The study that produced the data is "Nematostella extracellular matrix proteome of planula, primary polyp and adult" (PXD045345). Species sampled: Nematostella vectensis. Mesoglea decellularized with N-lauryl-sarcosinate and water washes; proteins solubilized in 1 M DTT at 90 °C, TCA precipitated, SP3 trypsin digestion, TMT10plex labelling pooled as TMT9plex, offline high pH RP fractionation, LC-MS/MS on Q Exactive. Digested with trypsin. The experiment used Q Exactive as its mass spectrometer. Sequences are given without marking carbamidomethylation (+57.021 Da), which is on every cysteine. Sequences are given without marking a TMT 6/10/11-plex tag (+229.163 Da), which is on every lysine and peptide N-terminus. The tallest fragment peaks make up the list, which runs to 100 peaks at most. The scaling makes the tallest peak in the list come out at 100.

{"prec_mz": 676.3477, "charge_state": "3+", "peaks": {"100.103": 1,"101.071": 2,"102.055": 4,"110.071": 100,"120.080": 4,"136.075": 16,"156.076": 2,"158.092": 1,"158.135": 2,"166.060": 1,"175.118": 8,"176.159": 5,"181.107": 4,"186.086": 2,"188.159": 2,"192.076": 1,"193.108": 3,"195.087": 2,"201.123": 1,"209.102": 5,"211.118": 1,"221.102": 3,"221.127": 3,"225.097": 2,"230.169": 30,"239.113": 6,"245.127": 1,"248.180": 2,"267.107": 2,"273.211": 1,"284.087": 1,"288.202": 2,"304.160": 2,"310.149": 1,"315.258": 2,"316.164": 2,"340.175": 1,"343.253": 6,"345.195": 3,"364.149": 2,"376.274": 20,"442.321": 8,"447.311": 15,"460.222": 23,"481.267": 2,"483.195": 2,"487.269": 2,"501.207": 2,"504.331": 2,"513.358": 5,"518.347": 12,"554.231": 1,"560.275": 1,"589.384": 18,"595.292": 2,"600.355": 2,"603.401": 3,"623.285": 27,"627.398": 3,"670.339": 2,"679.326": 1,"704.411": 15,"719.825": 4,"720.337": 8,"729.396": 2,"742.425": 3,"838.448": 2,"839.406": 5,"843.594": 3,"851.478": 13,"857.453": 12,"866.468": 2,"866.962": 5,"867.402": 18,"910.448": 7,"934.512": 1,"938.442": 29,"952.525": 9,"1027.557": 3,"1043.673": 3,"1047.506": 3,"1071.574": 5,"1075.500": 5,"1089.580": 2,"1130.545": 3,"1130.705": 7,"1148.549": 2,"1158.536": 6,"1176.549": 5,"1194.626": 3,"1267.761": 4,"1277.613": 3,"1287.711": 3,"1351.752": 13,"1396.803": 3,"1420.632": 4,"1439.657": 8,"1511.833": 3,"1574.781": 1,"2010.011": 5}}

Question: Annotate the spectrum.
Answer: 376.274 y1+ +K, 447.311 y2+ +A, 518.347 y3+ +A, 589.384 y4+ +A, 704.411 y5+ +D, 851.478 y6+ +F, 952.525 y7+ +T, 1089.580 y8+ +H, 345.195 b1+ +D, 460.222 b2+ +D, 623.285 b3+ +Y, 720.337 b4+ +P, 867.402 b5+ +F, 938.442 b6+ +A, 1075.500 b7+ +H, 1176.549 b8+ +T, 719.825 b10++ +FD, 934.512 y7-H2O+, 1071.574 y8-H2O+, 1158.536 b8-H2O+, 1420.632 b10-H2O+, 595.292 a3+, 839.406 a5+, 910.448 a6+, 1047.506 a7+, 1148.549 a8+, 670.339 prec-H2O+++, 181.107 internal-AH-CO, 209.102 internal-AH, 211.118 internal-HT-CO, 221.102 internal-HT-H2O, 239.113 internal-HT, 245.127 internal-PF, 310.149 internal-AHT, 316.164 internal-PFA, 364.149 internal-TFD, 501.207 internal-HTFD, 110.071 imm. H, 120.080 imm. F, 136.075 imm. Y, 230.169 intact tag

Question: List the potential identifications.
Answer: DDYPFAHTFDAAAK, 0.99

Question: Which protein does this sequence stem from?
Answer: Protein disulfide-isomerase (NEMVEDRAFT_v1g193399, A7STM8), residues 331 to 344.

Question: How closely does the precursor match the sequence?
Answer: Theoretical m/z = 676.3473, thus error = +0.5 ppm.

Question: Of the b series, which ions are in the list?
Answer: b1, b2, b3, b4, b5, b6, b7, b8 and b10.

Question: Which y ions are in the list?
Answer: y1, y2, y3, y4, y5, y6, y7 and y8.